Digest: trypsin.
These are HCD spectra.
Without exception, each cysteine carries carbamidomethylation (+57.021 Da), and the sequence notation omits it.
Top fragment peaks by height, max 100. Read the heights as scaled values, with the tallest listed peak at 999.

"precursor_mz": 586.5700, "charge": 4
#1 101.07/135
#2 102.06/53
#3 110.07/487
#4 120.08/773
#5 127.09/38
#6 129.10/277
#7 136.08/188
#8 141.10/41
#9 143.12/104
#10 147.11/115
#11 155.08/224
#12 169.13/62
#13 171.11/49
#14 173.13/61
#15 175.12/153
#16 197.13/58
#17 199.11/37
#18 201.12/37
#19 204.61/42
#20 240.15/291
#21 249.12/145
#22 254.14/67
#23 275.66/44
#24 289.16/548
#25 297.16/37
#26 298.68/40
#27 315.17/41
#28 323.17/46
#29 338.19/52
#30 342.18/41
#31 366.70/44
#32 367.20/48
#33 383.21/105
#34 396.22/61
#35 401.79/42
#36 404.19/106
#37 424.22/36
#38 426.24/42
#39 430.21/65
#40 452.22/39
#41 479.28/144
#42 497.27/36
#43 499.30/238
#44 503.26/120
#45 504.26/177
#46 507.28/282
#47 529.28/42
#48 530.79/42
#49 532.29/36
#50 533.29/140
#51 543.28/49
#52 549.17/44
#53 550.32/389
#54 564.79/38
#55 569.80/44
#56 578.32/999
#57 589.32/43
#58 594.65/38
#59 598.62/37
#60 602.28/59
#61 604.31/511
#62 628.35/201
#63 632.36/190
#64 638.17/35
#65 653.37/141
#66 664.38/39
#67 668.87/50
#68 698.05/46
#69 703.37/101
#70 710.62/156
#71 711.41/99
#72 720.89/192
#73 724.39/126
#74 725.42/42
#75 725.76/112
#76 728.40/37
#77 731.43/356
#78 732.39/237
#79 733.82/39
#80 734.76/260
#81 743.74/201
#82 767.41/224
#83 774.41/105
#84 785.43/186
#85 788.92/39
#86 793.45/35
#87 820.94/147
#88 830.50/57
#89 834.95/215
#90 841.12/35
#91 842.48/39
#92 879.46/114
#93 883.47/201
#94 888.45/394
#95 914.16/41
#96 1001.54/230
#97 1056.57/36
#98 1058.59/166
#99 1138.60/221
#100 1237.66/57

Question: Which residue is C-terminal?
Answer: That is arginine (R).

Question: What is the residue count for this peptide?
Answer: Residue count: 22.

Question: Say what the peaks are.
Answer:
y1: 175.12
y2: 289.16
y3: 404.19
y4: 503.26
y5: 604.31
y6: 703.37
y7: 774.41
y8: 888.45
y9: 1001.54
y10: 1138.60
y10++: 569.80
y11: 1237.66
y12++: 668.87
y15++: 834.95
y16++: 883.47
y16+++: 589.32
b4++: 204.61
b5: 507.28
b5++: 254.14
b6: 578.32
b7++: 338.19
b8: 732.39
b8++: 366.70
b9: 879.46
b10++: 504.26
b14++: 728.40
b15++: 785.43
b16++: 820.94
y13-NH3++: 724.39
a5: 479.28
a6: 550.32
int(PG-CO): 127.09
int(VA-CO): 143.12
int(PG): 155.08
int(VA): 171.11
int(VT-CO): 173.13
int(VT): 201.12
int(PGFQ): 430.21
int(PGFQV): 529.28
int(PGFQVV): 628.35
imm. Q: 101.07
imm. H: 110.07
imm. F: 120.08

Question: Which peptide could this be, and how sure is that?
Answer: HRGGVAPGFQVVHLNAVTVDNR - 99%